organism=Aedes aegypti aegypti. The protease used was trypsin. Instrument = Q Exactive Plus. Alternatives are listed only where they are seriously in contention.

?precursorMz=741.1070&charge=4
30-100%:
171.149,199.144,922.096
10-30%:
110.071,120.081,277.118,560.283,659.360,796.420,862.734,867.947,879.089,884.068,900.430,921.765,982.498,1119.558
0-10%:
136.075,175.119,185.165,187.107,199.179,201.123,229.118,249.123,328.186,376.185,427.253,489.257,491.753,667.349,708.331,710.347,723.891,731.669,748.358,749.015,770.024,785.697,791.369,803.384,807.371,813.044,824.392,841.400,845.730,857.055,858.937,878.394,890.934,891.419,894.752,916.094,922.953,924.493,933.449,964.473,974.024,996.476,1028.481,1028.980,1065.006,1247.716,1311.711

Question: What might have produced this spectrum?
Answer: VVIDVENHM[Oxidation]EGM[Oxidation]ELTIHWHGIWQR (confident)

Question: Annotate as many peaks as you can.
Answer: 175.119 (y1); 489.257 (y3); 659.360 (y5); 796.420 (y6); 982.498 (y7); 491.753 (y7^2+); 1119.558 (y8); 560.283 (y8^2+); 667.349 (y10^2+); 723.891 (y11^2+); 1028.481 (y16^2+); 731.669 (y17^3+); 845.730 (y20^3+); 884.068 (y21^3+); 921.765 (y22^3+); 199.144 (b2); 427.253 (b4); 996.476 (y16-CH4SO^2+); 171.149 (a2); 201.123 (internal ID-CO); 229.118 (internal ID); 328.186 (internal VID); 110.071 (H immonium); 922.096 (y22^3+ 13C); 1028.980 (y16^2+ 13C)

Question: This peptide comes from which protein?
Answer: Putative multicopper oxidase (A0A0P6IU09), residues 237 to 260 (other genes whose proteins hold it: 3).

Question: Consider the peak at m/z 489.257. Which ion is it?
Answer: It is y3 at m/z 489.257: the last 3 residues (WQR), charge 1+.